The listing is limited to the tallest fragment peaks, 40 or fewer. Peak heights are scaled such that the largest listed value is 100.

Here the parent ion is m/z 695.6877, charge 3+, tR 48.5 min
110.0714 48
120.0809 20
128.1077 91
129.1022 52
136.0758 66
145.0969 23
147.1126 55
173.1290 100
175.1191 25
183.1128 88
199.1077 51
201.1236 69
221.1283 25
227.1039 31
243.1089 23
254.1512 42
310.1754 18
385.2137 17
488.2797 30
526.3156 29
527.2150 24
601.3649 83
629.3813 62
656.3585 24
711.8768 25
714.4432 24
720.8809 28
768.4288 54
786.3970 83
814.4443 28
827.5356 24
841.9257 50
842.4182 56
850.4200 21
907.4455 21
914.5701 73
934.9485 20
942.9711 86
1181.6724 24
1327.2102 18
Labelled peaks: 147.1126 y1, 488.2797 y4, 601.3649 y5, 714.4432 y6, 827.5356 y7, 914.5701 y8, 526.3156 y9^2+, 656.3585 y11^2+, 720.8809 y12^2+, 786.3970 y13^2+, 850.4200 y14^2+, 907.4455 y15^2+, 942.9711 y16^2+, 201.1236 b2, 129.1022 y1-H2O, 711.8768 y12-H2O^2+, 841.9257 y14-NH3^2+, 183.1128 b2-H2O, 254.1512 b3-H2O, 173.1290 a2, 243.1089 internal NQ, 110.0714 immonium H
Putative peptide: VTANQMEMEHSLILNNLK (99%)
Precursor mass error: +0.9 ppm
Explained intensity: 62%
Bonds covered: 13 of 17
Stretches of unproven order: V1-T2, M8-E9, N15-L17

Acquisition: Sample origin: Homo sapiens. Proteins were proteolysed with trypsin. Fragmentation technique: HCD.